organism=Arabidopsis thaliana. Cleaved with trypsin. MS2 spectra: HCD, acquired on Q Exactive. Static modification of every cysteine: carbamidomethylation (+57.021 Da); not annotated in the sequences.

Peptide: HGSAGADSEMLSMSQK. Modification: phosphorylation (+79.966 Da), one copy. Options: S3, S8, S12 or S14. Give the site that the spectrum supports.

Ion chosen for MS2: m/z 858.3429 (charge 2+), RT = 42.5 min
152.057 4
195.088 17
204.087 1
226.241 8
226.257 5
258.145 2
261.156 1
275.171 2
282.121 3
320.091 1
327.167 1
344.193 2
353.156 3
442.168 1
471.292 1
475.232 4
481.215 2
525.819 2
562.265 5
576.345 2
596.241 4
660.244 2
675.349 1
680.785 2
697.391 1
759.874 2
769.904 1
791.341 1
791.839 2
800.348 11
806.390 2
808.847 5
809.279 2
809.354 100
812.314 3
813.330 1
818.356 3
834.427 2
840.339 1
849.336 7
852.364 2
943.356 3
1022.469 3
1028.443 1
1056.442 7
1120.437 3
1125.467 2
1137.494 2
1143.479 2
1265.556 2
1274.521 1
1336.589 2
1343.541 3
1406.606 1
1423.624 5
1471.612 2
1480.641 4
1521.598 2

The modification is placed on S14, which gives HGSAGADSEMLSMS[Phospho]QK. Putting the modification on S14 matches y(3) at 442.168, b(12) at 1143.479 and b(13) at 1274.521; putting it on S12 does not. On the basis of b(9) at 812.314, b(10) at 943.356 and b(11) at 1056.442, the site that fits is S14, not S8. There is a fit between b(7) at 596.241, b(10) at 943.356 and b(11) at 1056.442 and S14, and none between b(7) at 596.241, b(10) at 943.356 and b(11) at 1056.442 and S3.

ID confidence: 99%
Fragment ions:
ion	m/z
b(2)	195.088
y(2)-NH3	258.145
y(2)	275.171
b(3)	282.121
y(3)-H3PO4	344.193
b(4)	353.156
y(3)	442.168
y(4)-H3PO4	475.232
b(6)	481.215
y(5)-H3PO4	562.265
b(7)	596.241
y(5)	660.244
y(6)-H3PO4	675.349
y(7)-H3PO4	806.390
parent-H3PO4 2+	809.354
b(9)	812.314
parent-H2O 2+	849.336
b(10)	943.356
y(9)-H3PO4	1022.469
a(11)	1028.443
b(11)	1056.442
y(9)	1120.437
b(12)-H2O	1125.467
y(10)-H3PO4	1137.494
b(12)	1143.479
y(12)-H3PO4	1265.556
b(13)	1274.521
y(13)-H3PO4	1336.589
b(14)-H3PO4	1343.541
y(14)-H3PO4	1423.624
b(15)-H3PO4	1471.612
y(15)-H3PO4	1480.641
y(14)	1521.598